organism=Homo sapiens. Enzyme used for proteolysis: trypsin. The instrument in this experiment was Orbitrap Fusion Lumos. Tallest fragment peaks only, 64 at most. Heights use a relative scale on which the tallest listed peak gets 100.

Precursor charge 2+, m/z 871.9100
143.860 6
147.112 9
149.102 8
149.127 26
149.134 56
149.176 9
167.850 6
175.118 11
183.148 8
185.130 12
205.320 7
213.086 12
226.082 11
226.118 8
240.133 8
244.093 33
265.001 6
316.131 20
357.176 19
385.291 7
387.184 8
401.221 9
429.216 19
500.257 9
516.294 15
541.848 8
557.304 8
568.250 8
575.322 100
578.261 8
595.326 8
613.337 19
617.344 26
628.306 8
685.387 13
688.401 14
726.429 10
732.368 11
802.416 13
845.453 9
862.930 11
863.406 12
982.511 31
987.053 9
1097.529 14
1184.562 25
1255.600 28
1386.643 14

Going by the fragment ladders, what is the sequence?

Precursor (2+) at m/z 871.9100: neutral mass 1741.805 Da.

y series (read from the C-terminus; start 19.018, water plus a proton):
y1 175.118: +156.100 = R
y? 516.294: +341.176 = an open gap
y? 617.344: +101.050 = T
y? 732.368: +115.024 = D
y? 845.453: +113.085 = L/I
y? 982.511: +137.058 = H
y? 1097.529: +115.018 = D
y? 1184.562: +87.033 = S
y? 1255.600: +71.038 = A
y? 1386.643: +131.043 = M
Taking the last y ion from MH+ leaves 356.17 = an open gap

In the b series, reading runs from the N-terminus and begins at a proton (1.007):
b2 244.093: +243.086 = perhaps D + Q, or E + N, or G + W (order unknown)
b3 357.176: +113.083 = L/I

The steps fix {243.086}LMASDHLDT{341.176}R, where a mass stands for residues that they leave open. Leu and Ile weigh the same, so both are written L.

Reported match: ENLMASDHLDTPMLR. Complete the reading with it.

EN weighs 243.086, for the gap of 243.086.
PML weighs 341.177, for the gap of 341.176.
Calculated mass 1741.813 Da; observed 1741.805 Da.

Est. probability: 0.99
Marked peaks: 175.118 is y1, 516.294 is y4, 617.344 is y5, 732.368 is y6, 845.453 is y7, 982.511 is y8, 1097.529 is y9, 1184.562 is y10, 1255.600 is y11, 628.306 is y11^2, 1386.643 is y12, 244.093 is b2, 357.176 is b3, 226.082 is b2-18, 863.406 is prec-17^2